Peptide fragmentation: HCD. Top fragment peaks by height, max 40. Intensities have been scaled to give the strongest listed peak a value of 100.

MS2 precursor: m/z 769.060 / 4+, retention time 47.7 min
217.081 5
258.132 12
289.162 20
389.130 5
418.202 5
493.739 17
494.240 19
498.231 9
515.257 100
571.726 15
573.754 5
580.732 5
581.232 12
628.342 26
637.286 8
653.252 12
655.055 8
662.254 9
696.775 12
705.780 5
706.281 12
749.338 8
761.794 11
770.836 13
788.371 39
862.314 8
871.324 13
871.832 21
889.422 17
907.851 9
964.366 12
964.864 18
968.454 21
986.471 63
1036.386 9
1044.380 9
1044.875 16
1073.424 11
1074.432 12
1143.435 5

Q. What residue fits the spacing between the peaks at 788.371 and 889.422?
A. The residue matching the gap of 101.051 is threonine (T), residue mass 101.048.

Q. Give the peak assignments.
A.
289.16  y2
418.20  y3
515.26  y4
258.13  y4^2
628.34  y5
788.37  y6
889.42  y7
986.47  y8
493.74  y8^2
573.75  y9^2
637.29  b5
1073.42  b8
580.73  b9^2
705.78  b11^2
871.32  b14^2
964.37  b16^2
1044.38  b17^2
1143.44  b19^2
498.23  y4-17
968.45  y8-18
571.73  b9-18^2
653.25  b10-18^2
696.78  b11-18^2
761.79  b12-17^2
217.08  internal ES
389.13  internal SDAD
494.24  y8^2 M+1
871.83  b14^2 M+1
964.86  b16^2 M+1
1044.88  b17^2 M+1
1074.43  b8 M+1

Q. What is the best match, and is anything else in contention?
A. SFHQHC(+57.02)FESYSESDADC(+57.02)PTC(+57.02)LPENR [confident, 99%]

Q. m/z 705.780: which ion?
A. The m/z 705.780 peak is b11^2, meaning the first 11 residues (SFHQHCFESYS), charge 2+.